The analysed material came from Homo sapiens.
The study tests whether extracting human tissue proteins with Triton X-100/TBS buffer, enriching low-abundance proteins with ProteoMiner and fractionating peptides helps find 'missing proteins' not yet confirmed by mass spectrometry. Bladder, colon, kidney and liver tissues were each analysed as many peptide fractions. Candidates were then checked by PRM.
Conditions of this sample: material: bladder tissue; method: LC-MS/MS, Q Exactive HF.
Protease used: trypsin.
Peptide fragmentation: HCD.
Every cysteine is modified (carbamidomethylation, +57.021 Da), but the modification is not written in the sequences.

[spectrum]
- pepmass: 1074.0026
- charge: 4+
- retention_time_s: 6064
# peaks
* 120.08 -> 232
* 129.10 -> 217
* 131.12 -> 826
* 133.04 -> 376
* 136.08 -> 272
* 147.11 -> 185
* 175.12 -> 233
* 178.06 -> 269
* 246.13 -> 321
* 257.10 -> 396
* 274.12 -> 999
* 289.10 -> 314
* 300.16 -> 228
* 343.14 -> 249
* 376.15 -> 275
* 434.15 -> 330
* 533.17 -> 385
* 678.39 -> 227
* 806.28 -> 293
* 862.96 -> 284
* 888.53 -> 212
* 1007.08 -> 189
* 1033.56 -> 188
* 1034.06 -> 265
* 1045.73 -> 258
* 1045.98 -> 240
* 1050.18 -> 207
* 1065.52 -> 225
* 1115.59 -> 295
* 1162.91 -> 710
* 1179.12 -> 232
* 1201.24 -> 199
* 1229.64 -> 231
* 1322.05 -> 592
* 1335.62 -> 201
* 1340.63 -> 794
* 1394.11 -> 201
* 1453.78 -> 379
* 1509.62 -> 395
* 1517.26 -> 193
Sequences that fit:
- LCCQEDPELDSDKDETGAYLIDRDPTYFGPILNYLR isolated at M+1 90%
Molecular formula: C187H283N47O65S2
Protein: BTB/POZ domain-containing protein KCTD2 (KCTD2, Q14681)
Taxon: Homo sapiens
Neutral mass: 4291.981 Da (M+1 peak)
Stretches of unproven order: L1-C2, Q4-E5, P7-E15, G17-Y19, L20-D22, R23-D24, P25-G29, P30-I31, L32-L35
Assigned peaks: immonium F 120.08; immonium C(cam) 133.04; immonium Y 136.08; y1 175.12; a2 246.13; b2 274.12; internal-CQ 289.10; b3 434.15; internal-CQED 533.17; y5 678.39; b6 806.28; y14²⁺ 862.96; y7 888.53; y17²⁺ 1033.56; y17²⁺ iso1 1034.06; y30³⁺ 1162.91; y20²⁺ 1179.12; y31³⁺ 1201.24; y21²⁺ 1229.64; y12 1453.78